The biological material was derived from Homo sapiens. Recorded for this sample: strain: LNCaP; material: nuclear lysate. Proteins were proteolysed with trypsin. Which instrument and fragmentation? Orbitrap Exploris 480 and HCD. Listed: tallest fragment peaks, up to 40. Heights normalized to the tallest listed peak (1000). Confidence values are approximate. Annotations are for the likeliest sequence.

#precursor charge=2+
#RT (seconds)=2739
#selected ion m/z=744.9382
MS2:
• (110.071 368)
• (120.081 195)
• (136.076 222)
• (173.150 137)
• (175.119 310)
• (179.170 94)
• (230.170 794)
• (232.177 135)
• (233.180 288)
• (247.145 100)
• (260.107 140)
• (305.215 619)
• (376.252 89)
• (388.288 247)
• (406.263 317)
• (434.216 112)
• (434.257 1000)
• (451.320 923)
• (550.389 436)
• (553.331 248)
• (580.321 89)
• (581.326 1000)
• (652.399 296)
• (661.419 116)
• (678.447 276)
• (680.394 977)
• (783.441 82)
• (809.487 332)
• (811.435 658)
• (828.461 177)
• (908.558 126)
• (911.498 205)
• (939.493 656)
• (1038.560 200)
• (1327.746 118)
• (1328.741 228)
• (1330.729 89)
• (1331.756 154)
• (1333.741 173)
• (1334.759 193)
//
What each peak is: F immonium = 120.081 | internal-FV = 247.145 | internal-MQ = 260.107 | whole tag = 305.215 | a1 = 406.263 | b1 = 434.257 | y1 = 451.320 | y2 = 550.389 | a2 = 553.331 | b2 = 581.326 | a3 = 652.399 | y3-NH3 = 661.419 | y3 = 678.447 | b3 = 680.394 | a4 = 783.441 | y4 = 809.487 | b4 = 811.435 | y5 = 908.558 | a5 = 911.498 | b5 = 939.493 | b6 = 1038.560
Likeliest peptide: [TMTpro]-EFVMQVK[TMTpro]
Chance of being right: 99%
Alternative assignments: none found
Modified residues: a TMTpro tag on the N-terminus and a TMTpro tag on K7 | Monoisotopic mass: 1487.8667 Da | Precursor error: -3.3 ppm | Cleavages seen: 6 of 6 | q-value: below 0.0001